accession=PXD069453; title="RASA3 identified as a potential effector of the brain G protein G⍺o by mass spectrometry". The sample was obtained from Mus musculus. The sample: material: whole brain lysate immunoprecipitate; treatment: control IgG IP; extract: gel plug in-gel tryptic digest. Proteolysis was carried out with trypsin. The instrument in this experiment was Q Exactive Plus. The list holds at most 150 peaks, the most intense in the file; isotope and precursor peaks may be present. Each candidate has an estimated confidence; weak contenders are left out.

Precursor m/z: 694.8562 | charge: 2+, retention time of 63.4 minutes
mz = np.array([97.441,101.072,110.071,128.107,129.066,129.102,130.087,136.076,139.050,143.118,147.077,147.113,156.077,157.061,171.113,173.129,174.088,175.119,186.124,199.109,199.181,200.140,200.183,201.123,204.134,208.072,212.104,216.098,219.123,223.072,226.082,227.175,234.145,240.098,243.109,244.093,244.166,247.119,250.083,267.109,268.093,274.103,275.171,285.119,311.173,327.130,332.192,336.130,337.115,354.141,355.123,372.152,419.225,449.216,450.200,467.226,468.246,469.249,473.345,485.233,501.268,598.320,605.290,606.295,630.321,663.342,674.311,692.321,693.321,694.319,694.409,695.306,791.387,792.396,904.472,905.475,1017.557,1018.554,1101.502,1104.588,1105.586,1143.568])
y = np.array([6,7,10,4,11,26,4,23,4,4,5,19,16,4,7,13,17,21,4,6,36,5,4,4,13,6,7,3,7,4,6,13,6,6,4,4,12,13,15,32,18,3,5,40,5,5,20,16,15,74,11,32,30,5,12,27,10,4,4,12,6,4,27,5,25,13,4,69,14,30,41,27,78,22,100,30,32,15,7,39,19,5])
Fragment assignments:
mz,ion
147.113,y1 +K
204.134,y2 +G
275.171,y3 +A
332.192,y4 +G
419.225,y5 +S
605.290,y7 +GE
692.321,y8 +S
791.387,y9 +V
904.472,y10 +I
1017.557,y11 +I
1104.588,y12 +S
157.061,b1 +(+42.01)-N
285.119,b2 +Q
372.152,b3 +S
485.233,b4 +I
598.320,b5 +I
129.102,y1-H2O
130.087,y1-NH3
186.124,y2-H2O
674.311,y8-H2O
267.109,b2-H2O
268.093,b2-NH3
354.141,b3-H2O
355.123,b3-NH3
467.226,b4-H2O
129.066,a1
173.129,internal SI-CO
199.181,internal II-CO
201.123,internal SI
216.098,internal QS
227.175,internal II
274.103,internal SGE
101.072,immonium Q
200.183,internal II-CO 13C
606.295,y7 13C
693.321,y8 13C
792.396,y9 13C
905.475,y10 13C
1018.554,y11 13C
1105.586,y12 13C
Assignment: (+42.01)-NQSIIVSGESGAGK
Est. probability: 85%
Chemical formula: C57H97N17O23
Intensity explained: 67%
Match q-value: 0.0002
Residues the ladder does not order: G8-E9